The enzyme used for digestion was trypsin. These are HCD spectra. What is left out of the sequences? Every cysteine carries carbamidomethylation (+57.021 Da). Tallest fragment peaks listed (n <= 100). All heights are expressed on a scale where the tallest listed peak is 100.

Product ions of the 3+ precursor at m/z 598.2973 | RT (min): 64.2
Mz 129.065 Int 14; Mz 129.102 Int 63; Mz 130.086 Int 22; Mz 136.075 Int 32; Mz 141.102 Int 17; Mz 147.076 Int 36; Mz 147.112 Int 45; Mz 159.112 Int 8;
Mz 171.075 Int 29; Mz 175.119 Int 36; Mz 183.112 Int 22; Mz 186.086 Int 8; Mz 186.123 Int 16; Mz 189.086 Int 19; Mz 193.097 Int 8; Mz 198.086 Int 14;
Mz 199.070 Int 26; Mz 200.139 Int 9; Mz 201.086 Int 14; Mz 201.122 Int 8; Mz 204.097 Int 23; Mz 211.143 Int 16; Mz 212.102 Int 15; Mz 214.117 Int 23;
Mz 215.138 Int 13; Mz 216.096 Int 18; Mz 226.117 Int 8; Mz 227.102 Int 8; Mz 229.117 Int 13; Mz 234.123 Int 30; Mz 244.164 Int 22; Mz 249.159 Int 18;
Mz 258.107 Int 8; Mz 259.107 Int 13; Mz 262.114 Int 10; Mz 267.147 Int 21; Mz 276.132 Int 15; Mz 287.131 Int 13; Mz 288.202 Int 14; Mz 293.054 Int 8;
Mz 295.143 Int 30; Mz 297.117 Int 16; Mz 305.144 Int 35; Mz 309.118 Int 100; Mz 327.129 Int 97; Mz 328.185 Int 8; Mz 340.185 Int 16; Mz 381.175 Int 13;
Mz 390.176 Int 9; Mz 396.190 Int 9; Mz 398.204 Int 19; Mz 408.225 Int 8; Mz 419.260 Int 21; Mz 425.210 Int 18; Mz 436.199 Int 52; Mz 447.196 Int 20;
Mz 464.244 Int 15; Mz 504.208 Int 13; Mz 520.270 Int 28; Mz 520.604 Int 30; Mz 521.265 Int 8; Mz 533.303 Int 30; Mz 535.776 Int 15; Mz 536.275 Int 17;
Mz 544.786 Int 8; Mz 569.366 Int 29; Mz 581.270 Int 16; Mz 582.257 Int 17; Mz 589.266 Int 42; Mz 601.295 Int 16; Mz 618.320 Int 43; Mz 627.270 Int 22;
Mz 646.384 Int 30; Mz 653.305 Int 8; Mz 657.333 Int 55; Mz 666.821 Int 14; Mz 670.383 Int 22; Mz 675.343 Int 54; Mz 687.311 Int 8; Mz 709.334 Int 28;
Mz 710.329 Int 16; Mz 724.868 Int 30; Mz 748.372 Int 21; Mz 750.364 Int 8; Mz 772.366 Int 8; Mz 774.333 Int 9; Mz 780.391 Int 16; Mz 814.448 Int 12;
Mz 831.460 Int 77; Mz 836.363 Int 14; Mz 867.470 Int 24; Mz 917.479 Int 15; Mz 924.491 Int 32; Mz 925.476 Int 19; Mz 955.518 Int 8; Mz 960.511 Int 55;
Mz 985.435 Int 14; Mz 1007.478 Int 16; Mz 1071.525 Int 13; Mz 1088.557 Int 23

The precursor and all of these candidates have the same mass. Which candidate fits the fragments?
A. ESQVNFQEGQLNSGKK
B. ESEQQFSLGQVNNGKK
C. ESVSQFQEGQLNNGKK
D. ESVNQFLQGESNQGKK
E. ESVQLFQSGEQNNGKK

A.

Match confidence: 0.99
Identified fragments: 129.102 = y1-H2O, 130.086 = y1-NH3, 147.112 = y1, 189.086 = a2, 199.070 = b2-H2O, 327.129 = b3-H2O, 390.176 = int(NFQ), 419.260 = y4, 533.303 = y5, 535.776 = y10-H2O++, 536.275 = y10-NH3++, 544.786 = y10++, 618.320 = y11++, 646.384 = y6, 666.821 = y12-NH3++, 675.343 = y12++, 687.311 = b6-H2O, 724.868 = y13++, 780.391 = y14-NH3++, 814.448 = y8-NH3, 831.460 = y8, 960.511 = y9, 1071.525 = y10-NH3, 1088.557 = y10